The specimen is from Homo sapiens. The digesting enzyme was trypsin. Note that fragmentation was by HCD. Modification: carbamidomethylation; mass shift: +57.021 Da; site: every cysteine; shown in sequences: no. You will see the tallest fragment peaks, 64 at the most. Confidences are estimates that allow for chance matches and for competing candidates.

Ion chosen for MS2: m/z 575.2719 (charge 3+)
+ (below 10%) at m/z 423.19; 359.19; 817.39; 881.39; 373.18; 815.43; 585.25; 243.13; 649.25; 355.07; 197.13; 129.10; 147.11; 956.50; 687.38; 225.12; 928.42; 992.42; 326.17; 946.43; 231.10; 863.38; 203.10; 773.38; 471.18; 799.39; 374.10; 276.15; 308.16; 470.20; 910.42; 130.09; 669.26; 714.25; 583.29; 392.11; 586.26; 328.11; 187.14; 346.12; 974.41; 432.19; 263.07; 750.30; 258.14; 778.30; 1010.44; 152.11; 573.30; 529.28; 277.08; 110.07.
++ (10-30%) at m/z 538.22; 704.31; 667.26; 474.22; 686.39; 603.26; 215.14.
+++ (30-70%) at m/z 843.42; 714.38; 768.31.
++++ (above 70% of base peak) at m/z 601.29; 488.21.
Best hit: RTDDLLELTEDM(ox)EK
Posterior probability: 99%
Modified residues: oxidation on M12; Matched intensity: 91%; Bond coverage: 11 of 13; Protein's organism: Homo sapiens; Measured neutral mass: 1722.794 Da
Fragment annotation: 601.29 -> b5, 488.21 -> b4, 843.42 -> b7, 714.38 -> b6, 768.31 -> y6, 538.22 -> y4, 704.31 -> y6-CH4SO, 667.26 -> y5, 474.22 -> y4-CH4SO, 686.39 -> a6, 603.26 -> y5-CH4SO, 215.14 -> internal LT, 423.19 -> y3, 359.19 -> y3-CH4SO, 817.39 -> y7-CH4SO, 881.39 -> y7, 373.18 -> b3, 243.13 -> internal LE, 649.25 -> y5-H2O, 197.13 -> internal LT-H2O, 129.10 -> y1-H2O, 147.11 -> y1, 956.50 -> b8, 225.12 -> internal LE-H2O, 992.42 -> y8-H2O, 946.43 -> y8-CH4SO, 231.10 -> internal TE, 863.38 -> y7-H2O, 203.10 -> internal TE-CO, 471.18 -> b4-NH3, 374.10 -> internal EDM(ox)-H2O, 276.15 -> y2, 470.20 -> b4-H2O, 130.09 -> y1-NH3, 583.29 -> b5-H2O, 392.11 -> internal EDM(ox), 328.11 -> internal TED-H2O, 187.14 -> internal LT-CO, 346.12 -> internal TED, 432.19 -> y7-H2O++, 263.07 -> internal DM(ox), 750.30 -> y6-H2O, 258.14 -> y2-H2O, 1010.44 -> y8, 573.30 -> a5, 529.28 -> b9++, 277.08 -> internal M(ox)E